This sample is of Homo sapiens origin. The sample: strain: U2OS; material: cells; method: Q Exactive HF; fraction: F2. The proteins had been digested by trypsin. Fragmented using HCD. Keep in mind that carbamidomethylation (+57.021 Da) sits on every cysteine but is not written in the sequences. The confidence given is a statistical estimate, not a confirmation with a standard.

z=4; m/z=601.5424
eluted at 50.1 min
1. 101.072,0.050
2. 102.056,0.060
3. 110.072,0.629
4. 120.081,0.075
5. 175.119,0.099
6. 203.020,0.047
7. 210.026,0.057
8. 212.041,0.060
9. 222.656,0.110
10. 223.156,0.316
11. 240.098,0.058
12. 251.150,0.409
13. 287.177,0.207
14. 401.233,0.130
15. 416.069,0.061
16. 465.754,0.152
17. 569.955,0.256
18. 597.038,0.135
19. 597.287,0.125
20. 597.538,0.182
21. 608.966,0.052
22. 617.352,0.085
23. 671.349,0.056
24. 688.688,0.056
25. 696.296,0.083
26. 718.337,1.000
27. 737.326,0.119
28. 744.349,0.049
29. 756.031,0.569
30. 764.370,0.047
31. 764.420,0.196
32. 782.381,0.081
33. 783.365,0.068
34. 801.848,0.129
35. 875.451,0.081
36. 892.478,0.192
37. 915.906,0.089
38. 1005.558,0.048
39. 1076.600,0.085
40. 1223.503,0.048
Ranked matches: {"HLSNEDMFREVDEIDEIRR": "90%"}
Elemental formula: C100H159N31O36S | Theoretical neutral mass: 2402.1285 Da | Backbone bonds with an ion: 8 of 18 | Source protein: Transcription elongation factor A protein-like 9 (TCEAL9, Q9UHQ7) | Position in protein: 64-82 | Protein's organism: Homo sapiens | Observed mass: 2402.140 Da
Fragment matches: imm(E) at 102.06 | imm(H) at 110.07 | imm(F) at 120.08 | y1 at 175.12 | y3(2+) at 222.66 | a2 at 223.16 | b2 at 251.15 | y4(2+) at 287.18 | y6(2+) at 401.23 | y7(2+) at 465.75 | y13(3+) at 569.96 | precursor-H2O(4+) at 597.04 | precursor-NH3(4+) at 597.29 | precursor-NH3(4+) iso1 at 597.54 | y5-NH3 at 671.35 | b6 at 696.30 | y17(3+) at 718.34 | b12(2+) at 737.33 | y18(3+) at 756.03 | b13(2+) at 801.85 | b15(2+) at 915.91